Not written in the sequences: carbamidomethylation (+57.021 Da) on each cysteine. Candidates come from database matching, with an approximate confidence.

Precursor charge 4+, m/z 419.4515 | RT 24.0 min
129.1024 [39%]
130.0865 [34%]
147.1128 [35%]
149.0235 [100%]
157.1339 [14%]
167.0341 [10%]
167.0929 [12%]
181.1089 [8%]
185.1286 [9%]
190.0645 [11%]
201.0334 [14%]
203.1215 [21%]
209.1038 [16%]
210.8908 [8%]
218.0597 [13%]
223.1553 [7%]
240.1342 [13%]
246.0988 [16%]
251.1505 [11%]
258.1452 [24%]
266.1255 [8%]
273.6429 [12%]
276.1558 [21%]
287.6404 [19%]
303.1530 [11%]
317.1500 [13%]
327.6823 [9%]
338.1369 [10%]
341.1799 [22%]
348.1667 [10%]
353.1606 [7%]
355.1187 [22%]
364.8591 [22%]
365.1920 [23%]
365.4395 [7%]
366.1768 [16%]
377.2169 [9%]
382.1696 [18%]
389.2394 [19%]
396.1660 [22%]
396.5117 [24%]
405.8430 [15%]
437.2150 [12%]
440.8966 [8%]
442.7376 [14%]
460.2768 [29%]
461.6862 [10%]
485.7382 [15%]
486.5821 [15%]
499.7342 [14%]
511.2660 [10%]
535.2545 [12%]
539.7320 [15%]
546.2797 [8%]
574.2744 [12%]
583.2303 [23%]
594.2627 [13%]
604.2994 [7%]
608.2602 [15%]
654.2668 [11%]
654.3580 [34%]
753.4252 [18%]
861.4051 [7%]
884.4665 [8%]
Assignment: GCHLDAHMVGHALEK
Posterior probability: 0.99
Modifications: only the fixed ones
Chemical formula: C70H111N23O21S2
Precursor mass error: +0.2 ppm
Explained intensity: 62%
Bond coverage: 13 of 14
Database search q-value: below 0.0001
Precursor neutral mass: 1673.777 Da
Order taken from the database: G1-C2
Labelled peaks:
- 129.10: y1-H2O+
- 130.09: y1-NH3+
- 147.11: y1+
- 157.13: int. AL-CO
- 181.11: int. AH-CO
- 185.13: int. AL
- 190.06: a2+
- 209.10: int. AH
- 218.06: b2+
- 223.16: int. HL-CO
- 251.15: int. HL
- 258.15: y2-H2O+
- 266.13: int. GHA
- 276.16: y2+
- 327.68: y6++
- 341.18: y9+++
- 355.12: b3+
- 364.86: y10+++
- 365.19: int. VGHA
- 366.18: int. HLD
- 377.22: y7++
- 389.24: y3+
- 396.17: b7++
- 405.84: b11+++
- 437.22: int. HLDA
- 440.90: y12+++
- 442.74: y8++
- 460.28: y4+
- 461.69: b8++
- 486.58: y13+++
- 511.27: y9++
- 539.73: b10++
- 583.23: b5+
- 604.30: y11++
- 608.26: b11++
- 654.27: b6+
- 654.36: y6+
- 753.43: y7+
- 884.47: y8+

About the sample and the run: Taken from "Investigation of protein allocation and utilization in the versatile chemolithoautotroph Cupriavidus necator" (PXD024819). The sample was prepared from Cupriavidus necator H16. Sample details: strain: H16 (DSM 428); genome: GCA_000009285.2; material: whole cells; setting: chemostat steady state; medium: minimal medium, ammonium limitation (fructose carbon source); dilution rate: 0.20 per hour. Cleaved with trypsin. Instrument used: Q Exactive HF. Fragmentation used: HCD.